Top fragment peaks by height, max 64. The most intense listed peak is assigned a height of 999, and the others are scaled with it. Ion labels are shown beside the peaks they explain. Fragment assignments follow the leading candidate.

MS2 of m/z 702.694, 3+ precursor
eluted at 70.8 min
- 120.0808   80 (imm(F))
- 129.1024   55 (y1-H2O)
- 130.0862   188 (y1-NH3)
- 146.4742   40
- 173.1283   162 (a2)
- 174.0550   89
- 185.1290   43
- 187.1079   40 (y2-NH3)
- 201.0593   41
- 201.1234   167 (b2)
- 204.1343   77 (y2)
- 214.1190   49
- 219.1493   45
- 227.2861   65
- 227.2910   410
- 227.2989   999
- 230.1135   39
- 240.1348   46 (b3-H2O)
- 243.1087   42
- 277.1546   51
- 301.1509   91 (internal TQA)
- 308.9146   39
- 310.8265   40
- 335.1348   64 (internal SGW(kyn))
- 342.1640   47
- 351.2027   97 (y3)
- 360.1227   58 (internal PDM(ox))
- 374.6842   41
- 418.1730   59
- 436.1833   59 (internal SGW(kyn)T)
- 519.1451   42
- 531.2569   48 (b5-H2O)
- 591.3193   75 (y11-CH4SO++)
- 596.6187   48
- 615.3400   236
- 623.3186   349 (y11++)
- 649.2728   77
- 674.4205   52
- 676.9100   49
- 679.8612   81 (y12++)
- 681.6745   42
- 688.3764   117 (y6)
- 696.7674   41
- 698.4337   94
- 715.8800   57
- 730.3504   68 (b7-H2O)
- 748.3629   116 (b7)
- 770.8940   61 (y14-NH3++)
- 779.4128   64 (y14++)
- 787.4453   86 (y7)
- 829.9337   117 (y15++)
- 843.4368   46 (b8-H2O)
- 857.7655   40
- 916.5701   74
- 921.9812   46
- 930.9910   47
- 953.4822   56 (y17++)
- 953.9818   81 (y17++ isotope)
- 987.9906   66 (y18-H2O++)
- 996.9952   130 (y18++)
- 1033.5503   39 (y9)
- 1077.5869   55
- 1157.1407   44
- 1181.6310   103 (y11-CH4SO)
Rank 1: ISGW(kyn)TQALPDM(ox)VVSHLFGK
Conf.: 0.90
Modified residues: oxidation to kynurenine on W4 and oxidation on M11
Elemental formula: C95H148N24O28S
Matched intensity: 48%
Cleavages seen: 11 of 18
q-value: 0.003
Source protein: Protein NDRG1 (NDRG1, Q92597)
Precursor neutral mass: 2105.060 Da
Stretches of unproven order: G3-W4, Q6-A7, P9-D10, M11-V12, S14-L16, G18-K19

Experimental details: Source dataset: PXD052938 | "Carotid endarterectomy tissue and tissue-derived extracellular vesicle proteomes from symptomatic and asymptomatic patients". Source organism: Homo sapiens. Digested with trypsin. The instrument in this experiment was Orbitrap Exploris 480; ions were fragmented by HCD.